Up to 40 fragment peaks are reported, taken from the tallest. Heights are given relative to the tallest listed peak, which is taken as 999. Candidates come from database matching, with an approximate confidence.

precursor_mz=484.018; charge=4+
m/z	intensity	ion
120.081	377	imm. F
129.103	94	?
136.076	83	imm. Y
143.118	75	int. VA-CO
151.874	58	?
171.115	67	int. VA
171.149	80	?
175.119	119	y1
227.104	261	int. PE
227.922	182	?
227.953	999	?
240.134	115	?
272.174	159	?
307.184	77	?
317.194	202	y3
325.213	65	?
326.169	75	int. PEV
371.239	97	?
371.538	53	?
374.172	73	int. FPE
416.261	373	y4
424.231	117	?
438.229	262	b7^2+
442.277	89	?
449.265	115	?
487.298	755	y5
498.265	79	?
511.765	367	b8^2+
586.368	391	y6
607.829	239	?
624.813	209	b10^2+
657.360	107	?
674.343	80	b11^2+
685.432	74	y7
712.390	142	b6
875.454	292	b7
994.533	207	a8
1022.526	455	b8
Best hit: FRHSIAYFPEVVAVAAR (prob. 0.99)
Modified residues: none | Elemental formula: C91H137N25O22 | Calculated mass: 1932.0370 Da | Backbone bonds with an ion: 9 of 16 | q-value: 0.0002 | Protein match: Isochorismatase domain-containing protein 2 isoform X1 (Isoc2, G5BVZ0) | Protein positions: 27-43 | Protein's organism: Heterocephalus glaber | Measured neutral mass: 1932.043 Da | Order taken from the database: F1-A6, P9-E10

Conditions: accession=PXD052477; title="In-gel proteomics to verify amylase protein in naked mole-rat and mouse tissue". Organisms in this study: Mus musculus and Heterocephalus glaber. Recorded for this sample: extract: in-gel tryptic digest. Digestion was done with trypsin. Peptides were fragmented with HCD and the spectra were recorded on Orbitrap Exploris 480.